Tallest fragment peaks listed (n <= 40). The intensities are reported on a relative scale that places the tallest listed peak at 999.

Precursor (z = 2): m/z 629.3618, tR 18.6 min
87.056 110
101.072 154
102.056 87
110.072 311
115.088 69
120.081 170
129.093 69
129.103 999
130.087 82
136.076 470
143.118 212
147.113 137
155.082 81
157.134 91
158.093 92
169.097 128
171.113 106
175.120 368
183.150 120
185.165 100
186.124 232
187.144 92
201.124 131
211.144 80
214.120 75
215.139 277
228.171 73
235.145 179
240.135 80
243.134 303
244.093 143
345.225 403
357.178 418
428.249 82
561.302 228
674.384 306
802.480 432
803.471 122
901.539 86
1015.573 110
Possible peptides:
1) LENVKLTDLGR	0.99
Mods: none
Calculated monoisotopic mass: 1256.7089 Da
Bonds covered: 7 of 10
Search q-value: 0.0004
Source protein: Chaperonin GroEL (groEL, A0A0K2G9S5)
Organism: Nitrospira moscoviensis
Observed mass: 1256.709 Da
Order not fixed by the main ion series: L1-E2, T7-D8, L9-G10
Explained peaks: y7 802.480; b3 357.178; y3 345.225; y1 175.120; y6 674.384; b2 243.134; a2 215.139; y5 561.302; immonium N 87.056; y1-NH3 158.093; immonium E 102.056

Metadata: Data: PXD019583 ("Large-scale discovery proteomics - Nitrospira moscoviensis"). organism=Nitrospira moscoviensis. Experimental condition: strain: M-1; genome: NZ_CP011801.1; material: cells; medium: NOB mineral salts medium with nitrite; setting: membrane bioreactor, steady state; extract: membrane protein fraction (DDM solubilised). Protease: trypsin. The spectra were recorded on Q Exactive.